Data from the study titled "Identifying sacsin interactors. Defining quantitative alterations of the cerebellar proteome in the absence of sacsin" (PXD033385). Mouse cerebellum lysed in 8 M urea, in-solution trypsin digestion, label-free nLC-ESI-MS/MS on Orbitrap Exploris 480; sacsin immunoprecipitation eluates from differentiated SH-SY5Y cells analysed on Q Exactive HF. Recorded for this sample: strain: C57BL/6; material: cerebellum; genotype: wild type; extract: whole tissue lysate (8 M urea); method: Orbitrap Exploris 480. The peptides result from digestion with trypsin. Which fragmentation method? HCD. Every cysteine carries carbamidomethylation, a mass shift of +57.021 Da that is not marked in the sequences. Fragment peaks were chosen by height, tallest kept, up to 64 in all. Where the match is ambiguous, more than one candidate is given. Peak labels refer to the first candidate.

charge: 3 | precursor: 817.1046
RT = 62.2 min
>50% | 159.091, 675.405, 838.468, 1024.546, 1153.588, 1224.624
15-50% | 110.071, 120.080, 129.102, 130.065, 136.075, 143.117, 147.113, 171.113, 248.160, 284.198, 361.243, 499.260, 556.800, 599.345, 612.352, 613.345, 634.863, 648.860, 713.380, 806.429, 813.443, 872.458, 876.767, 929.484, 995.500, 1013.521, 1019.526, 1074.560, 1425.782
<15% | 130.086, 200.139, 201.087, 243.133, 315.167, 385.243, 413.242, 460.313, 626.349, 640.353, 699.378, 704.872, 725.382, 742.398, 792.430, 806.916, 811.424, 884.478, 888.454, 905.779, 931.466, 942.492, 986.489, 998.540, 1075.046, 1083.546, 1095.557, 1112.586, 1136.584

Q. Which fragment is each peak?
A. 129.102: y1-H2O | 130.086: y1-NH3 | 136.075: immonium Y | 143.117: a2 | 147.113: y1 | 159.091: immonium W | 171.113: b2 | 200.139: int. AK | 201.087: int. EA | 243.133: int. LE | 248.160: y2 | 284.198: b3 | 315.167: int. SQV | 361.243: y3 | 385.243: a4 | 413.242: b4 | 460.313: y4 | 556.800: b10++ | 613.345: b11++ | 640.353: b12-NH3++ | 648.860: b12++ | 675.405: y6 | 704.872: b13-NH3++ | 713.380: b13++ | 806.429: b14++ | 811.424: precursor-NH3+++ | 838.468: y7 | 931.466: b16++ | 986.489: b17-H2O++ | 995.500: b17++ | 998.540: b9 | 1024.546: y8 | 1074.560: y18-H2O++ | 1075.046: y18-NH3++ | 1083.546: y18++ | 1095.557: b10-NH3 | 1112.586: b10 | 1153.588: y9 | 1224.624: y10

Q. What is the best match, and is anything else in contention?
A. LGLEAKKEENLAEWYSQVITK
Confidence: firm, 99%
Runners-up: none found

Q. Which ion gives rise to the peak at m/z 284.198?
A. Peak at m/z 284.198, assigned b3: the first 3 residues (LGL), charge 1+.

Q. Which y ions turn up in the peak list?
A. y1, y2, y3, y4, y6, y7, y8, y9, y10 and y18.

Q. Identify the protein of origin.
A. Bifunctional glutamate/proline--tRNA ligase (Eprs1, Q8CGC7, Mus musculus), residues 1014 to 1034.

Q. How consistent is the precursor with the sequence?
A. The calculated m/z is 817.1040, so the error is +0.8 ppm.